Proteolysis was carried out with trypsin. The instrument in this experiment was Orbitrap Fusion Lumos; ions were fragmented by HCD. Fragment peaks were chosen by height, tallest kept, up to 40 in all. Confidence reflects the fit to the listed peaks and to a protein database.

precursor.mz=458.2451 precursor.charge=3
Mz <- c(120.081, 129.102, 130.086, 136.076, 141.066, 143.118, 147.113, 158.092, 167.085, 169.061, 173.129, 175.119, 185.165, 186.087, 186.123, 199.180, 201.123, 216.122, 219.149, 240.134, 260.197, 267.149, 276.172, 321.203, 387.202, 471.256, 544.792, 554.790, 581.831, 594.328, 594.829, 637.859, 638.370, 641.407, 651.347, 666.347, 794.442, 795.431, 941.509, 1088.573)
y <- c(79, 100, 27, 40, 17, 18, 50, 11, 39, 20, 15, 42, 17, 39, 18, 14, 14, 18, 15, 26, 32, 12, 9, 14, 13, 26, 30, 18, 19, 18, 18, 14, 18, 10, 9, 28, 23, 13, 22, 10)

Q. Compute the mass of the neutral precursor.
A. The m/z less the proton mass (1.00728), all multiplied by 3, is 1371.713 Da.

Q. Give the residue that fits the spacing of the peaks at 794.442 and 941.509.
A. The spacing comes out at 147.067. That corresponds to phenylalanine (F), residue mass 147.068.

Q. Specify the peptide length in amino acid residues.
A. 11 residues in total.

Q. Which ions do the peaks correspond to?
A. immonium F (120.081) | y1-18 (129.102) | y1-17 (130.086) | immonium Y (136.076) | y1 (147.113) | a2 (158.092) | b2-17 (169.061) | b2 (186.087) | y2 (260.197) | b3-18 (267.149) | internal FK (276.172) | y7^2 (471.256) | y8^2 (544.792) | y9^2 (594.328) | y9^2 iso1 (594.829) | y10^2 (651.347) | y5 (666.347) | y6 (794.442) | y7 (941.509) | y8 (1088.573)

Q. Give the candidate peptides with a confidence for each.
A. ANVFFKNYEIK
ID confidence: 99%
Also possible: none close

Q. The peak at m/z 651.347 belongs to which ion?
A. The signal at m/z 651.347 is annotated y10^2: the last 10 residues (NVFFKNYEIK), charge 2+.